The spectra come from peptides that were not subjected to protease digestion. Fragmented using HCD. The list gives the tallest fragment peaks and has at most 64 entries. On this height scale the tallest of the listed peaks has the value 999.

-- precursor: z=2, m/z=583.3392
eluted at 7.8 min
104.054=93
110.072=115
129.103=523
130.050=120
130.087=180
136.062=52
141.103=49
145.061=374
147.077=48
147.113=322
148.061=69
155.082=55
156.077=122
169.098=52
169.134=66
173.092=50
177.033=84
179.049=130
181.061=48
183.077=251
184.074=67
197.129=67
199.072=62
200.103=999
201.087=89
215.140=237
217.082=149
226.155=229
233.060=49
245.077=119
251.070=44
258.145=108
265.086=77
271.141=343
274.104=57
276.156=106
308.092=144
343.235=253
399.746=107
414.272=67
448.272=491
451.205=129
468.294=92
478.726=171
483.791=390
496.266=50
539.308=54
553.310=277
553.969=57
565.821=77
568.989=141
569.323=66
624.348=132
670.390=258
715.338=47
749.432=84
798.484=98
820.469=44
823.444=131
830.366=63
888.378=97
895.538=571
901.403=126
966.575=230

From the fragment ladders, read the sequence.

At charge 2+, a precursor m/z of 583.3392 gives a neutral mass of 1164.664 Da.

Take water plus a proton (19.018) as the start and read the y series from the C-terminus:
y1 147.113: +128.095 = K
y3 343.235: +196.122 = a gap (could be P + V, in either order)
y4 414.272: +71.037 = A
y? 670.390: +256.118 = a gap consistent with Q + Q
y? 798.484: +128.094 = K
y? 895.538: +97.054 = P
y? 966.575: +71.037 = A
From the end of the y ladder to the whole peptide (MH+): 199.10 = a gap (could be A + Q, in either order)

b series (read from the N-terminus; start 1.007, a proton):
b2 200.103: +199.096 = a gap (could be A + Q, in either order)
b3 271.141: +71.038 = A
b? 553.310: +282.169 = a gap (residues unknown)
b? 624.348: +71.038 = A
b? 823.444: +199.096 = a gap (could be A + Q, in either order)
How far from the last b ion to MH+ minus water? 324.22 = a gap (residues unknown)

Joining the ladders at b 553.310 and y 670.390: 57.02 = G
Joining the ladders at b 624.348 and y 414.272: 128.06 = Q

Putting the steps together: [gap 199.096]APKGAQA[gap 196.122]K. This is not a full sequence.

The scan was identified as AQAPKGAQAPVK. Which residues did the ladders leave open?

The gap of 199.096 is AQ, calculated 199.096.
The gap of 196.122 is PV, calculated 196.121.
The whole peptide comes to 1164.662 Da, against 1164.664 measured.

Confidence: 99%
Fragment assignments:
  200.103 b2
  895.538 y9
  129.103 y1-H2O
  448.272 y9²⁺
  483.791 y10²⁺
  271.141 b3
  147.113 y1
  553.310 b6
  670.390 y7
  343.235 y3
  183.077 b2-NH3
  966.575 y10
  226.155 int. PK
  130.087 y1-NH3
  624.348 b7
  823.444 b9
  399.746 y8²⁺
  798.484 y8
  414.272 y4
  197.129 int. PV
  169.134 int. PV-CO
  539.308 y11-NH3²⁺
  169.098 int. AP
  141.103 int. AP-CO